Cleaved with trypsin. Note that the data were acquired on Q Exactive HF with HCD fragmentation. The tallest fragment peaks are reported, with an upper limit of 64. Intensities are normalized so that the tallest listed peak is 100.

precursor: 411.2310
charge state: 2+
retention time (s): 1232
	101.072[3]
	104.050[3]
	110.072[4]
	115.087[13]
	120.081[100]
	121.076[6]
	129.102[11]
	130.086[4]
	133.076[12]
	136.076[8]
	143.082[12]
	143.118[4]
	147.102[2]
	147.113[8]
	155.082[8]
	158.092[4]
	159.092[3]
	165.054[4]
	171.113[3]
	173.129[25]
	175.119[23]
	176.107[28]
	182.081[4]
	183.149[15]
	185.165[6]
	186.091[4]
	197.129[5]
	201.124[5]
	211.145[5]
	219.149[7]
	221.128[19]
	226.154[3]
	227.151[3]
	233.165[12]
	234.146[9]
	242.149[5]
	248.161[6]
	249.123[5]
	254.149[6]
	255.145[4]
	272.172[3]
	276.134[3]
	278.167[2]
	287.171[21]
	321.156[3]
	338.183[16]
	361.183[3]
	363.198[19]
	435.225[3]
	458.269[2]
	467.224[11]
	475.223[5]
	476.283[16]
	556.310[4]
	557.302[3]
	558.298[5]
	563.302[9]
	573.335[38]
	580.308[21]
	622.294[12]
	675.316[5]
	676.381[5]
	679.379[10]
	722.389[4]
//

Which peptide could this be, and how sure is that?
AAVLEYR 99%

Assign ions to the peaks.
- 115.087: a2
- 136.076: immonium Y
- 143.082: b2
- 158.092: y1-17
- 175.119: y1
- 242.149: b3
- 321.156: y2-17
- 338.183: y2
- 467.224: y3
- 580.308: y4
- 679.379: y5

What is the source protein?
Uncharacterized protein (CHLRE_12g555950v5, A0A2K3D5V4), residues 667 to 673.

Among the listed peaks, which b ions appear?
b2 and b3.